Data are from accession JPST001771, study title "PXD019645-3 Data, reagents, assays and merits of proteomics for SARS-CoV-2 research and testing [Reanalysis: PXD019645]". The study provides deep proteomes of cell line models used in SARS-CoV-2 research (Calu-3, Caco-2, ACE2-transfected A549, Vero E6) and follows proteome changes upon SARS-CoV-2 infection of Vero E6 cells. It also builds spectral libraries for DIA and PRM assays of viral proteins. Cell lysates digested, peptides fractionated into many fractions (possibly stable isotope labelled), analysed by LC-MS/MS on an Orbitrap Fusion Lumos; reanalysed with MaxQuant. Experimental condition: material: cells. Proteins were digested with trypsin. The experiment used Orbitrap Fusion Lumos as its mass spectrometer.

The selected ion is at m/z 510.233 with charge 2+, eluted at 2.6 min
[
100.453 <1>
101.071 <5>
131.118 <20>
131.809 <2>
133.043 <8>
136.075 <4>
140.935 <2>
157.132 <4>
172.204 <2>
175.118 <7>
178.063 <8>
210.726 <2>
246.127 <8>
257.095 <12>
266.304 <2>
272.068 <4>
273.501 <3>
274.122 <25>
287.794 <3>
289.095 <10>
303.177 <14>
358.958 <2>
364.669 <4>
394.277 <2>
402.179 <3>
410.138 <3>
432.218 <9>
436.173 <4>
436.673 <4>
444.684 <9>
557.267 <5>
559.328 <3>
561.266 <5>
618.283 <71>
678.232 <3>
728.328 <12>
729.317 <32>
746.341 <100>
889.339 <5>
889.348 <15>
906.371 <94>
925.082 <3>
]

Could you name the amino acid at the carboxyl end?
R (arginine).

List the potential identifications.
IC(+57.02)QGEEQR
Match confidence: 0.99

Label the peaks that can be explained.
101.07 imm. Q
133.04 imm. C(cam)
175.12 y1
246.13 a2
274.12 b2
289.10 internal C(+57.02)Q
303.18 y2
364.67 y6-H2O^2
402.18 b3
432.22 y3
444.68 y7-H2O^2
561.27 y4
618.28 y5
728.33 y6-H2O
729.32 y6-NH3
746.34 y6
889.35 y7-NH3
906.37 y7